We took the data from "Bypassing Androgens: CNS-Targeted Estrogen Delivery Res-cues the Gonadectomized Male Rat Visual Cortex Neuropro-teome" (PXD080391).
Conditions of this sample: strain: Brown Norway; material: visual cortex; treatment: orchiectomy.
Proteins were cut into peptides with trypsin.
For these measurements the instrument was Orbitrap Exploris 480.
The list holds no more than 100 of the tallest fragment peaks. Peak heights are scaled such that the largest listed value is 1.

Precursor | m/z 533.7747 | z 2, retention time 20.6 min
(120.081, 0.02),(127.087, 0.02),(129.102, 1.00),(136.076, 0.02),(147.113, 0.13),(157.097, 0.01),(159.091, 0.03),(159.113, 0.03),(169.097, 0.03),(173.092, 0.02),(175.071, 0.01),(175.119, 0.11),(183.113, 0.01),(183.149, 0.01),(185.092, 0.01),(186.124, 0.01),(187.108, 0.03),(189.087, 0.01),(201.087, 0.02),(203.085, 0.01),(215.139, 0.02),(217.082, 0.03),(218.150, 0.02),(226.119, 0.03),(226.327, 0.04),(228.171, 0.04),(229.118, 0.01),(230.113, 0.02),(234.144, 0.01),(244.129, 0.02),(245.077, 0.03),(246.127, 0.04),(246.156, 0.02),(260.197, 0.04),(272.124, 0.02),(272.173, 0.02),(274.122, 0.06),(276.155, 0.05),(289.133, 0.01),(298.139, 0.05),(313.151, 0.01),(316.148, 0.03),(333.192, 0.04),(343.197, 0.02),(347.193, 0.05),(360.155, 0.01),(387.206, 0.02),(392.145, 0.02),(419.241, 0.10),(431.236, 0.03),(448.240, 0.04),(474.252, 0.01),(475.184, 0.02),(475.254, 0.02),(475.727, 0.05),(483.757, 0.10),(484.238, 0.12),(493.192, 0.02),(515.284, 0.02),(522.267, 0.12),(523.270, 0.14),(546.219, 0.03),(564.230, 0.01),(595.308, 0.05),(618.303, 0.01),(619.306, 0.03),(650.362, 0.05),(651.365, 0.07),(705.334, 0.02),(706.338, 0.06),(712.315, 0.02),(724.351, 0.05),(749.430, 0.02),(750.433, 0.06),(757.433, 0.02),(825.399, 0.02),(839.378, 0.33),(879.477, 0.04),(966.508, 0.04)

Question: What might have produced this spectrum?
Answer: VKDEFTAEK
Est. probability: 99%
Lower-ranked matches: none

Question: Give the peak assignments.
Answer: y1 147.113, y2 276.155, y3 347.193, y4 448.240, y5 595.308, y6 724.351, y7 839.378, y8(2+) 484.238, b2 228.171, b3 343.197, b5 619.306, y1-H2O 129.102, y6-H2O 706.338, y8-NH3(2+) 475.727, int DEF 392.145, int DEFT 493.192, immonium F 120.081
Likely co-fragmented peptide: VSEVKPSYR (2+), giving y1 175.119, b2 187.108, b3 316.148, y4 522.267, y5 650.362, y6 749.430